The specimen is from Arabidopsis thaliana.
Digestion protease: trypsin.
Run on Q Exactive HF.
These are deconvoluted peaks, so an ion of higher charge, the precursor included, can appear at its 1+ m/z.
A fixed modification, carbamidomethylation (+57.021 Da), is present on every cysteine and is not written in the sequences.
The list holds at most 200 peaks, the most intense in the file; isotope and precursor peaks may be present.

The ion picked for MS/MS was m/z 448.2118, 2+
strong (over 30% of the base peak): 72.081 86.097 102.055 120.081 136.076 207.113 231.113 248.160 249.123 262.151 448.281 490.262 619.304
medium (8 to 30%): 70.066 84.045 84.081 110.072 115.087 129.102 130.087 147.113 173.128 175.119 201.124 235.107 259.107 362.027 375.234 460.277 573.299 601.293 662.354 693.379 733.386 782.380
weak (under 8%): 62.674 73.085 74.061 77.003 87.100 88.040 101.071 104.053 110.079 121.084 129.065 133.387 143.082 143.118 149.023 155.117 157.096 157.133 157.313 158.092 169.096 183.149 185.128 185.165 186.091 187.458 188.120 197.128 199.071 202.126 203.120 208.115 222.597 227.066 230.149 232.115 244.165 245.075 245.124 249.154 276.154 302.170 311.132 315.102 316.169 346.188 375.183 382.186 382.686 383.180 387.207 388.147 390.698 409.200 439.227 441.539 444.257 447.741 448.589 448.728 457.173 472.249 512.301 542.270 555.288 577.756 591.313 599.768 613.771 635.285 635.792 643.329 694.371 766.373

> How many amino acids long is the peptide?
7 amino acid residues.

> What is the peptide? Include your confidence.
EFES[Formyl]ISR - 90%

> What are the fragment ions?
84.05 imm. E-18; 86.10 imm. L/I; 87.10 imm. L/I M+1; 102.06 a1; 120.08 imm. F; 121.08 imm. F M+1; 158.09 y1-17; 175.12 y1; 245.12 y2-17; 249.12 a2; 259.11 b2-18; 262.15 y2; 375.23 y3; 388.15 b3-18; 472.25 y4-18; 490.26 y4; 601.29 y5-18; 619.30 y5; 766.37 y6

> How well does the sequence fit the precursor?
The m/z calculates to 448.2114, so the error is +0.8 ppm.

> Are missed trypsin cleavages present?
None.

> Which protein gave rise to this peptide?
Acetyl-CoA carboxylase 1 (ACC1, Q38970), residues 842 to 848 (not unique: other genes encoding it, 3).

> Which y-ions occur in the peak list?
y1, y2, y3, y4, y5 and y6.